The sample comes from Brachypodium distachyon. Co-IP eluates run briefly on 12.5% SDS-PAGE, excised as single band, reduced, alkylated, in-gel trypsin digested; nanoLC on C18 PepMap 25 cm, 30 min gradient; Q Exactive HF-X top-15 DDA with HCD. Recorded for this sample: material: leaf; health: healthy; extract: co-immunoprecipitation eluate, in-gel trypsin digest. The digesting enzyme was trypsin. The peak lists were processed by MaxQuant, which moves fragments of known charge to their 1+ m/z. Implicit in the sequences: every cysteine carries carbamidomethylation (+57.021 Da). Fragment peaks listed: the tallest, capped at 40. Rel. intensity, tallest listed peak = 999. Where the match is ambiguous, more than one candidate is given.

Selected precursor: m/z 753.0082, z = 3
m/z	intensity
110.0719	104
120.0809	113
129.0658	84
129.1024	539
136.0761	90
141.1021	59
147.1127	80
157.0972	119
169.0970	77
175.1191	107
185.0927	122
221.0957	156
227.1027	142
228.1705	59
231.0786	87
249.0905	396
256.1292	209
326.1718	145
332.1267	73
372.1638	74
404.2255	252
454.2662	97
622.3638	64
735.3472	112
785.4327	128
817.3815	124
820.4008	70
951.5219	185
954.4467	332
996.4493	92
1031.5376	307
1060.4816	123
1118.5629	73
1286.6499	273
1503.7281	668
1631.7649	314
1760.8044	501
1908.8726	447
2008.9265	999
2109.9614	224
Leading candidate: M(ox)TTFEESERESEYGYVRK (99%)
Chemical formula: C96H145N25O36S
Matched intensity: 56%
Bonds covered: 9 of 17
Organism: Brachypodium distachyon
Neutral mass: 2256.003 Da
Matched peaks:
- imm. F, 120.0809
- y1-H2O, 129.1024
- imm. Y, 136.0761
- y1, 147.1127
- b2-CH4SO, 185.0927
- a2, 221.0957
- b2-H2O, 231.0786
- b2, 249.0905
- b3-H2O, 332.1267
- y5, 622.3638
- y6, 785.4327
- y15 2+, 954.4467
- y16-NH3 2+, 996.4493
- y10, 1286.6499
- y13, 1631.7649
- y14, 1760.8044
- y16, 2008.9265
- y17, 2109.9614